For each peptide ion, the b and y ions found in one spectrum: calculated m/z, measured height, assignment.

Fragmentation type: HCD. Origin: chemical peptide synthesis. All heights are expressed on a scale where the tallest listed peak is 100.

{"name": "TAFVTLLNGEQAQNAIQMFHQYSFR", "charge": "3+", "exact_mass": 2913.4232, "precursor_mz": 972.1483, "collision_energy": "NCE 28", "ions": [[320.160,100,"b3"],[1085.000,94,"y18^2"],[1141.542,82,"y19^2"],[1248.608,61,"y21^2"],[1027.979,57,"y17^2"],[1198.084,40,"y20^2"],[173.092,26,"b2"],[419.229,25,"b4"],[633.361,24,"b6"],[520.277,22,"b5"],[837.400,19,"y6"],[1243.568,18,"y9"],[700.341,16,"y5"],[934.947,16,"y15^2"],[870.917,15,"y14^2"],[1298.142,15,"y22^2"],[572.283,14,"y4"],[984.469,12,"y7"],[409.219,12,"y3"],[999.468,11,"y16^2"],[746.445,11,"b7"],[1115.509,9,"y8"],[1356.652,7,"y10"],[175.119,7,"y1"],[835.399,7,"y13^2"],[1541.732,6,"y12"],[771.370,6,"y12^2"],[1371.677,4,"y23^2"],[1427.689,4,"y11"],[1669.790,4,"y13"],[322.187,3,"y2"],[622.287,3,"y9^2"],[678.830,3,"y10^2"],[1740.828,3,"y14"],[714.348,2,"y11^2"],[917.509,2,"b9"],[558.258,1,"y8^2"],[492.738,1,"y7^2"]]}

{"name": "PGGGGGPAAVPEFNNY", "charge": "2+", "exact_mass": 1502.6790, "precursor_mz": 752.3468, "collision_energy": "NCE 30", "ions": [[721.363,100,"b10"],[622.294,72,"b9"],[783.331,63,"y6"],[551.257,18,"b8"],[882.399,13,"y7"],[383.167,11,"b6"],[296.124,11,"y2"],[557.235,10,"y4"],[947.458,9,"b12"],[182.081,6,"y1"],[1094.526,5,"b13"],[410.167,4,"y3"],[1208.569,4,"b14"],[326.146,3,"b5"],[269.124,3,"b4"],[480.220,2,"b7"],[818.416,2,"b11"],[212.103,2,"b3"],[1322.612,1,"b15"],[155.081,1,"b2"]]}

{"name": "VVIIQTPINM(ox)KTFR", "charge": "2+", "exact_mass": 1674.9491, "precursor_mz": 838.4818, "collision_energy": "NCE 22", "ions": [[1022.545,100,"y8"],[739.413,81,"y12^2"],[1123.593,75,"y9"],[312.228,75,"b3"],[682.871,54,"y11^2"],[1251.651,47,"y10"],[199.144,35,"b2"],[654.419,33,"b6"],[425.312,30,"b4"],[553.371,22,"b5"],[626.329,15,"y10^2"],[1364.735,15,"y11"],[812.408,10,"y6"],[1253.729,9,"b11"],[423.235,9,"y3"],[1125.634,8,"b10"],[562.300,6,"y9^2"],[175.119,4,"y1"]]}

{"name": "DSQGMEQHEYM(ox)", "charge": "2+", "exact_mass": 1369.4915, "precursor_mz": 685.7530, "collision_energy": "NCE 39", "ions": [[166.053,100,"y1"],[595.218,38,"y4"],[203.066,35,"b2"],[388.146,32,"b4"],[329.117,31,"y2"],[1040.381,15,"y8"],[852.319,12,"y6"],[331.125,8,"b3"],[723.277,6,"y5"],[983.360,6,"y7"],[1042.389,5,"b9"],[458.159,4,"y3"],[519.187,3,"b5"],[913.347,3,"b8"],[648.229,3,"b6"]]}

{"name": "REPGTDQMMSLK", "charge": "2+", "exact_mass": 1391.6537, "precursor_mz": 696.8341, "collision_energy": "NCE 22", "ions": [[737.368,100,"y6"],[656.300,98,"b6"],[1246.555,70,"b11"],[286.151,61,"b2"],[147.113,59,"y1"],[1107.517,44,"y10"],[1133.471,43,"b10"],[347.229,42,"y3"],[1046.439,30,"b9"],[567.239,29,"b10^2"],[260.197,26,"y2"],[784.358,21,"b7"],[915.399,20,"b8"],[1236.560,15,"y11"],[623.781,14,"b11^2"],[458.203,11,"b8^2"],[478.269,11,"y4"]]}

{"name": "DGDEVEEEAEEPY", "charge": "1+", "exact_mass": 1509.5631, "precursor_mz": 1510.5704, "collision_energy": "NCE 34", "ions": [[417.125,100,"b4"],[288.083,63,"b3"],[516.194,47,"b5"],[279.134,45,"y2"],[645.236,31,"b6"],[774.279,20,"b7"],[173.056,18,"b2"],[974.359,17,"b9"],[182.081,16,"y1"],[903.321,13,"b8"]]}

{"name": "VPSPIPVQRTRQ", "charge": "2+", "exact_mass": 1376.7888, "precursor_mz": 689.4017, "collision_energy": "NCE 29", "ions": [[639.867,100,"y11^2"],[616.367,83,"b11^2"],[147.076,81,"y1"],[547.825,47,"y9^2"],[591.341,32,"y10^2"],[591.350,32,"b6"],[197.128,23,"b2"],[884.506,23,"y7"],[494.297,21,"b5"],[284.160,21,"b3"],[442.757,20,"y7^2"],[1181.675,11,"y10"],[1094.643,8,"y9"],[404.225,8,"y3"],[381.213,8,"b4"],[303.178,5,"y2"],[560.326,4,"y4"]]}

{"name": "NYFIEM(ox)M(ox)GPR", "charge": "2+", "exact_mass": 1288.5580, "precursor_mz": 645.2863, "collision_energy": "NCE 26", "ions": [[1012.459,100,"y8"],[865.391,84,"y7"],[752.307,75,"y6"],[425.182,70,"b3"],[278.114,58,"b2"],[506.733,32,"y8^2"],[623.264,19,"y5"],[588.265,13,"y9^2"],[329.193,9,"y3"],[476.229,9,"y4"],[538.266,9,"b4"],[272.172,5,"y2"],[433.199,5,"y7^2"],[175.119,2,"y1"],[376.657,2,"y6^2"],[667.309,2,"b5"],[814.344,1,"b6"]]}

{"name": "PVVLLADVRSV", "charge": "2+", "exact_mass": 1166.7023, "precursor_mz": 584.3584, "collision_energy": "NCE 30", "ions": [[197.128,100,"b2"],[296.197,84,"b3"],[971.588,80,"y9"],[759.436,68,"y7"],[872.520,67,"y8"],[460.288,61,"y4"],[646.352,61,"y6"],[409.281,41,"b4"],[575.315,18,"y5"],[1070.657,10,"y10"],[522.365,10,"b5"],[361.219,5,"y3"],[118.086,4,"y1"],[205.118,3,"y2"],[708.429,3,"b7"],[593.402,3,"b6"],[482.303,3,"b9^2"],[525.819,1,"b10^2"],[380.222,1,"y7^2"],[436.764,1,"y8^2"],[963.599,1,"b9"],[807.497,1,"b8"],[486.298,1,"y9^2"]]}

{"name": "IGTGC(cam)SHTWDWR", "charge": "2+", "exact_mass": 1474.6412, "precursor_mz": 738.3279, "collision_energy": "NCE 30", "ions": [[361.198,100,"y2"],[1115.458,27,"b10"],[681.786,23,"y11^2"],[763.352,20,"y5"],[653.275,15,"y10^2"],[987.443,15,"y7"],[900.411,12,"y6"],[602.751,11,"y9^2"],[662.305,10,"y4"],[175.119,8,"y1"],[713.304,8,"b7"],[1204.495,7,"y9"],[476.225,6,"y3"],[574.241,5,"y8^2"],[1147.474,4,"y8"],[1362.564,4,"y11"],[171.113,4,"b2"],[814.351,3,"b8"],[494.225,2,"y7^2"],[1000.431,2,"b9"]]}

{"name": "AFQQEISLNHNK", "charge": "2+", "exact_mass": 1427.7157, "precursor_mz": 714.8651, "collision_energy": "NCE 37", "ions": [[712.374,100,"y6"],[398.215,77,"y3"],[219.113,68,"b2"],[261.156,60,"y2"],[512.258,59,"y4"],[825.458,58,"y7"],[954.500,45,"y8"],[347.171,38,"b3"],[147.113,30,"y1"],[625.342,25,"y5"],[1082.559,24,"y9"],[604.273,13,"b5"],[475.230,11,"b4"],[1210.617,8,"y10"]]}

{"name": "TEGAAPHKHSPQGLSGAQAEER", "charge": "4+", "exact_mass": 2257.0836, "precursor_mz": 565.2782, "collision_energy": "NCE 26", "ions": [[504.241,100,"y4"],[676.672,90,"y20^3"],[813.903,70,"b17^2"],[231.098,57,"b2"],[632.300,53,"y5"],[778.384,38,"b16^2"],[433.204,36,"y3"],[847.390,29,"y8"],[706.357,26,"b14^2"],[542.938,24,"b17^3"],[760.358,23,"y7"],[749.873,21,"b15^2"],[877.932,19,"b18^2"],[304.162,17,"y2"],[519.259,17,"b16^3"],[471.241,17,"b14^3"],[316.654,16,"y5^2"],[585.624,14,"b18^3"],[500.251,13,"b15^3"],[719.686,10,"y21^3"],[252.624,9,"y4^2"],[424.199,9,"y8^2"],[703.337,8,"y6"],[380.683,7,"y7^2"],[465.233,6,"b9^2"],[621.807,5,"y12^2"],[175.119,5,"y1"],[665.323,5,"y13^2"],[610.306,5,"y17^3"],[649.815,4,"b13^2"],[352.172,4,"y6^2"],[288.119,4,"b3"],[633.986,3,"y18^3"],[359.156,3,"b4"],[480.741,3,"y9^2"],[509.252,3,"y10^2"]]}

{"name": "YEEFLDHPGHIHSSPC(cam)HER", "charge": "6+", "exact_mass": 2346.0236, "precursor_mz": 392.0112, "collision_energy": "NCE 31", "ions": [[293.113,100,"b2"],[698.304,71,"y5"],[441.220,68,"y3"],[175.119,65,"y1"],[349.656,64,"y5^2"],[471.886,45,"y12^3"],[872.368,42,"y7"],[422.156,38,"b3"],[337.147,36,"y8^3"],[601.251,35,"y4"],[304.162,34,"y2"],[505.217,25,"y8^2"],[785.336,24,"y6"],[1009.427,22,"y8"],[221.114,18,"y3^2"],[707.326,17,"y12^2"],[658.799,11,"y11^2"],[436.688,11,"y7^2"],[393.172,5,"y6^2"],[439.535,4,"y11^3"],[1122.511,3,"y9"]]}